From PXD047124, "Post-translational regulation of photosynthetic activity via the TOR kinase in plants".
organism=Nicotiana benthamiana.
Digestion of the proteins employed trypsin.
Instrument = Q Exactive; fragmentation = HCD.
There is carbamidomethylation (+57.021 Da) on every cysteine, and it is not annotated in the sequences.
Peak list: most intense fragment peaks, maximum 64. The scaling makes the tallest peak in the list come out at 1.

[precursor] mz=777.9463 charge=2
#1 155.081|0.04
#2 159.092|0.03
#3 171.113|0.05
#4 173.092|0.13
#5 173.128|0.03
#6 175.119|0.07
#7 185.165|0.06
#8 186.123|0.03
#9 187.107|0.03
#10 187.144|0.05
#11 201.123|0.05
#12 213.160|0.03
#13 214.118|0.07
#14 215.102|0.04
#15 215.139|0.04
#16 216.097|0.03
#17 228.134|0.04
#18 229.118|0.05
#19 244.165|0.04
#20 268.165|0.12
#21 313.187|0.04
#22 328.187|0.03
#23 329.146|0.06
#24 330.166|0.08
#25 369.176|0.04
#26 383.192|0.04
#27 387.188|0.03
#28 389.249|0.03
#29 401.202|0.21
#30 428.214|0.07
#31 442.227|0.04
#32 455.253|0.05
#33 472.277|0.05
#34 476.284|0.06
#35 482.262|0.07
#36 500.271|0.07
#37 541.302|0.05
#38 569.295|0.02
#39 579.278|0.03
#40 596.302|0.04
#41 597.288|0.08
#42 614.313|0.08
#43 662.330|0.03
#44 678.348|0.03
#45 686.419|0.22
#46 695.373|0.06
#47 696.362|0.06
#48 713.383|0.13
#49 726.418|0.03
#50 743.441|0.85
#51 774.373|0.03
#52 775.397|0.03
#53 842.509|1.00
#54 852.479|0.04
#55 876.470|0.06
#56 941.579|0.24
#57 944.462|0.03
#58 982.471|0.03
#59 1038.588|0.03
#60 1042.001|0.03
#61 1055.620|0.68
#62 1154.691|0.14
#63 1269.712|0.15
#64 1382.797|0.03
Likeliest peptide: ATLDVNVVGPISLTR - high
Theoretical neutral mass: 1553.8777 Da | Measured neutral mass: 1553.878 Da
Matched peaks: 155.081 -> b2-18; 173.092 -> b2; 173.128 -> int(IS-28); 175.119 -> y1; 186.123 -> int(VN-28); 187.107 -> int(DV-28); 187.144 -> int(TL-28); 201.123 -> int(IS); 214.118 -> int(VN); 215.102 -> int(DV); 215.139 -> int(TL); 229.118 -> int(LD); 268.165 -> b3-18; 313.187 -> int(VNV); 328.187 -> int(LDV); 329.146 -> int(DVN); 330.166 -> int(TLD); 383.192 -> b4-18; 389.249 -> y3; 401.202 -> b4; 428.214 -> int(DVNV); 442.227 -> int(LDVN); 472.277 -> a5; 476.284 -> y4; 482.262 -> b5-18; 500.271 -> b5; 596.302 -> b6-18; 597.288 -> b6-17; 614.313 -> b6; 686.419 -> y6; 695.373 -> b7-18; 696.362 -> b7-17; 713.383 -> b7; 726.418 -> y7-17; 743.441 -> y7; 842.509 -> y8; 941.579 -> y9; 1038.588 -> y10-17; 1055.620 -> y10; 1154.691 -> y11; 1269.712 -> y12; 1382.797 -> y13